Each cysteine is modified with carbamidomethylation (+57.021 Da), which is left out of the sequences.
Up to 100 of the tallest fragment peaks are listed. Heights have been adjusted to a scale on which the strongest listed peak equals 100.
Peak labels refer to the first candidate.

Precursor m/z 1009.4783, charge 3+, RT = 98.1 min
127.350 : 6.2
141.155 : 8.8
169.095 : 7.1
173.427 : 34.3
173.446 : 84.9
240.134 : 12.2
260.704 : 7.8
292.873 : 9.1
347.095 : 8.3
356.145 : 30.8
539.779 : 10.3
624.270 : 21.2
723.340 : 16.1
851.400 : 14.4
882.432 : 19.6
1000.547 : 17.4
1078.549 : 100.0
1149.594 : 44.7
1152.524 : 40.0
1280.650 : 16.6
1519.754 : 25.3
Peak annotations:
mz,ion
882.432,y7
1078.549,y9 +PV
539.779,y9++
1149.594,y10 +A
1519.754,y14
624.270,b6
723.340,b7 +V
851.400,b8 +Q
1152.524,b11 +TEA
169.095,int. AP
240.134,int. PAA
356.145,int. PEE
Match: THADAQVQTEAPEEPAAMAPVSQYDTLR
Confidence in the match: high
Formula: C128H200N36O47S | Theoretical neutral mass: 3025.4087 Da | Mass error: +1.4 ppm | Intensity explained: 64% | Bonds covered: 8 of 27 | Taxon: Mus musculus | Observed mass: 3025.413 Da

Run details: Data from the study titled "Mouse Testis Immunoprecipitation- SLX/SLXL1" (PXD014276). Organism(s): Mus musculus. Immunoprecipitation of SLX/SLXL1 from mouse testis lysate followed by mass spectrometry. Testes from wild type, Slx knockout, Slxl1 knockout and double knockout males were compared to identify interacting proteins. Sample conditions: material: testis lysate; treatment: SLX/SLXL1 antibody immunoprecipitation. The proteins were cleaved with trypsin. Note that fragmentation was by HCD.